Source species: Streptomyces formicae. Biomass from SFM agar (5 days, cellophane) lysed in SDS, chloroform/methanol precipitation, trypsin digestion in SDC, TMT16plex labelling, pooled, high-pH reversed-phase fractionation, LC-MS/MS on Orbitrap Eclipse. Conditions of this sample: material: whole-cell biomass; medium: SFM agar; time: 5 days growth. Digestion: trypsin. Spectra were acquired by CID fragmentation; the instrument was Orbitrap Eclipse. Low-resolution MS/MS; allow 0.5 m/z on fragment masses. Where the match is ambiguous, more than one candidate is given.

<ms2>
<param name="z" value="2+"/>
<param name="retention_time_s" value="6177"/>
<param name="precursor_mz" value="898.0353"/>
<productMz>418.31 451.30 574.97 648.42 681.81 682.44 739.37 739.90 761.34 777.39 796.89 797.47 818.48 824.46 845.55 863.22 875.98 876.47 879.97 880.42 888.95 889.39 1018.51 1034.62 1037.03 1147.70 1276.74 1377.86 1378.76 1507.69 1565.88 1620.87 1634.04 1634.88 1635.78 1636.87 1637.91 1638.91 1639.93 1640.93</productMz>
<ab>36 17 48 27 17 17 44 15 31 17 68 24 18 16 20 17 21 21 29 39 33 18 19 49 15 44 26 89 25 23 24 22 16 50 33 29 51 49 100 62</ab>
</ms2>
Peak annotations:
y7: 777.39
y8 +V: 876.47
y10 +GT: 1034.62
y11 +L: 1147.70
y12 +E: 1276.74
y13 +T: 1377.86
b1 +(tmtpro)-L: 418.31
b3 +TE: 648.42
b4 +L: 761.34
b5 +G: 818.48
b7 +TV: 1018.51
b13: 1620.87
p-H2O++: 888.95
y13 13C: 1378.76
Peptide: (tmtpro)-LTELGTVFIGTALR (99%)
Monoisotopic mass: 1794.0576 Da; Backbone bonds with an ion: 8 of 13; From protein: SalK (KY5_7115c, A0A291QKZ4); Position in protein: 271-284; Organism: Streptomyces formicae; Precursor neutral mass: 1794.056 Da; Order not shown by the fragments: F8-L13